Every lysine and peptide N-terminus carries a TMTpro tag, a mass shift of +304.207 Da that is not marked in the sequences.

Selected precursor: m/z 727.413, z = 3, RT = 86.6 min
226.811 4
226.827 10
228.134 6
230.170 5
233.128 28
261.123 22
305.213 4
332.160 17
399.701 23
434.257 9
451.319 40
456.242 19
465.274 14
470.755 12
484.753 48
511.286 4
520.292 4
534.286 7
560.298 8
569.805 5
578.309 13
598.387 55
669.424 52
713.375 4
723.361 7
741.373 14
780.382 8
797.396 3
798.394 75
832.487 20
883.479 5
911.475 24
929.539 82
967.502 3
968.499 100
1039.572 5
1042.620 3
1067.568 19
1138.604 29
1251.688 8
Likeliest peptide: EGSYGLGVALPYAFK (prob. 99%)
PTMs: only the fixed ones
Elemental formula: C91[13C]14H160N18[15N]4O27
Share of listed intensity explained: 82%
Backbone bonds with an ion: 13 of 14
Taxon: Bdellovibrio bacteriovorus
Precursor neutral mass: 2179.217 Da
Order not shown by the fragments: G2-S3
What each peak is: {"228.134": "internal GLG", "233.128": "internal PY-CO", "261.123": "internal PY", "305.213": "intact tag", "332.160": "internal PYA", "434.257": "b1", "451.319": "y1", "465.274": "y5²⁺", "560.298": "b3-H2O", "578.309": "b3", "598.387": "y2", "669.424": "y3", "713.375": "a4", "723.361": "b4-H2O", "741.373": "b4", "780.382": "b5-H2O", "798.394": "b5", "832.487": "y4", "883.479": "a6", "911.475": "b6", "929.539": "y5", "968.499": "b7", "1039.572": "a8", "1042.620": "y6", "1067.568": "b8", "1138.604": "b9", "1251.688": "b10"}

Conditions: Species: Bdellovibrio bacteriovorus HD100. Recorded for this sample: strain: HD100 and K-12 MG1655; material: cell pellet; genotype: wild type; medium: Ca/HEPES buffer. Digestion was done with trypsin. Note that the instrument was Orbitrap Fusion Lumos.